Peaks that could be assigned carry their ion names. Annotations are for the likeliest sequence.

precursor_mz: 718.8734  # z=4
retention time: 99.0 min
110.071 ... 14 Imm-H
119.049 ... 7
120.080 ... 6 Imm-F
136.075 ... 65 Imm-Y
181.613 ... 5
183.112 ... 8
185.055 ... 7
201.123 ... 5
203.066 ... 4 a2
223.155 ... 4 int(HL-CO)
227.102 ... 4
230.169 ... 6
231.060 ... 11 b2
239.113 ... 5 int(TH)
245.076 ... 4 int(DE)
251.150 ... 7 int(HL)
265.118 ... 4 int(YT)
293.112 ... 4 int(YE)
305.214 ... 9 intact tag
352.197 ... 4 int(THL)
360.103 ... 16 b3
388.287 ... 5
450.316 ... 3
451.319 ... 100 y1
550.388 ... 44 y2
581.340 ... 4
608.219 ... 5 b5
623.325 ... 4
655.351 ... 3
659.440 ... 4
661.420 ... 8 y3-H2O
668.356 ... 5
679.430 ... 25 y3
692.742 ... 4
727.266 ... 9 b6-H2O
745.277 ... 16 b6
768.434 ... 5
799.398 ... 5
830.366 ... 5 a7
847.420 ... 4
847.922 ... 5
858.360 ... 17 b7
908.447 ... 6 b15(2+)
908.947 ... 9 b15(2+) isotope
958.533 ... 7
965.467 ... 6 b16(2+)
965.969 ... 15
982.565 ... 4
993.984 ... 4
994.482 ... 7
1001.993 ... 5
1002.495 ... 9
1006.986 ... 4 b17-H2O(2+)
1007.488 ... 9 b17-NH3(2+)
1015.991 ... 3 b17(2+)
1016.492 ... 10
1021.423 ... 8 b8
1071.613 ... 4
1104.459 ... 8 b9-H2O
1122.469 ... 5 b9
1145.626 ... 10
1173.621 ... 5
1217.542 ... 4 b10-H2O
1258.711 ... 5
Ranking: {"DDEFTHLYTLIVRPDNTYEVK[TMTpro]": "firm"}
Modified residues: a TMTpro tag on K21
Chemical formula: C124[13C]7H199N29[15N]2O41
Monoisotopic mass: 2871.4615 Da
Bond coverage: 13 of 20
From protein: Calreticulin (CALR, P27797)
Position in protein: 165-185
Stretches of unproven order: F4-T5, L10-D15

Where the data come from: Derived from Homo sapiens. Conditions of this sample: strain: RPE1; material: cells; tmt mix: wild type and Cdh1 mutant, barasertib and untreated. The protein sample was treated with trypsin for digestion. Which instrument and fragmentation? Orbitrap Eclipse and HCD.